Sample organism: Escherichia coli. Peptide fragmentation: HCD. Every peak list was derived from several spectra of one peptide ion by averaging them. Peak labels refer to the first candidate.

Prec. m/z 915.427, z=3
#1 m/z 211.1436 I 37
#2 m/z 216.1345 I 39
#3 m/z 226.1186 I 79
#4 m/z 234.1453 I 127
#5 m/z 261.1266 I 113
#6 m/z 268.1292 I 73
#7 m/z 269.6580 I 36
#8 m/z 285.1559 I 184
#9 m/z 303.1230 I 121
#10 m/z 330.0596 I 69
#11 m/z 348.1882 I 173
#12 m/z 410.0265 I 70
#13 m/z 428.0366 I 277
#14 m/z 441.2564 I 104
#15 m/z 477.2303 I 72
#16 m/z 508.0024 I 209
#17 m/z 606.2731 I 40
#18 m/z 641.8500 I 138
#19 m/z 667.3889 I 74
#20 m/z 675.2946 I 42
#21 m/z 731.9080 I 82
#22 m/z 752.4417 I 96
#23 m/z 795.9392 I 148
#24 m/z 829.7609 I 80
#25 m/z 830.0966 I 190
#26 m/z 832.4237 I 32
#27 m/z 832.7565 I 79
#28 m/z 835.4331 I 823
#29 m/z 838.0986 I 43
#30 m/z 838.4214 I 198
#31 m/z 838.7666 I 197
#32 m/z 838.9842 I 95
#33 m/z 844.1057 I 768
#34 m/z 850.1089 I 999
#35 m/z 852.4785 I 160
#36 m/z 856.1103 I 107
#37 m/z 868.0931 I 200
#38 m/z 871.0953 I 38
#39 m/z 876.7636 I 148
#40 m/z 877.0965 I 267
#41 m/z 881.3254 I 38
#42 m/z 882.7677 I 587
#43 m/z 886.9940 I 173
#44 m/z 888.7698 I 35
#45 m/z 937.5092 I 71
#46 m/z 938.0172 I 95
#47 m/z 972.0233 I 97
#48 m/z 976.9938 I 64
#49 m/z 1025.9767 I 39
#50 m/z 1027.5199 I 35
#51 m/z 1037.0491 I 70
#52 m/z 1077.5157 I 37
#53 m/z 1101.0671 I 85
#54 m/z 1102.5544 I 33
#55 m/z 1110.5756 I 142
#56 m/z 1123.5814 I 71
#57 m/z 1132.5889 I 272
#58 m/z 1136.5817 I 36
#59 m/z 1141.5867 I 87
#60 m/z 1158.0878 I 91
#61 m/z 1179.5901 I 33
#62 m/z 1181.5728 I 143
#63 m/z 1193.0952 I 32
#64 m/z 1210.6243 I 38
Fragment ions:
234.1453: y2+
348.1882: y3+
477.2303: y4+
606.2731: y5+
441.2564: b4+
269.6580: b5++
752.4417: b7+
667.3889: b12++
731.9080: b13++
795.9392: b14++
852.4785: b15++
216.1345: y2-H2O+
675.2946: y6-H3PO4+
886.9940: b16-H3PO4++
937.5092: b17-H3PO4++
882.7677: p-H3PO4+++
285.1559: internal-NAV
938.0172: b17-H3PO4++ isotope
Proposed sequence: RNAVPITPTLNREQLS[+79.9663]TS[+79.9663]EENSK - 75%; else RNAVPITPTLNREQLST[+79.9663]S[+79.9663]EENSK - 15%
Too few site-determining ions to place the modification firmly.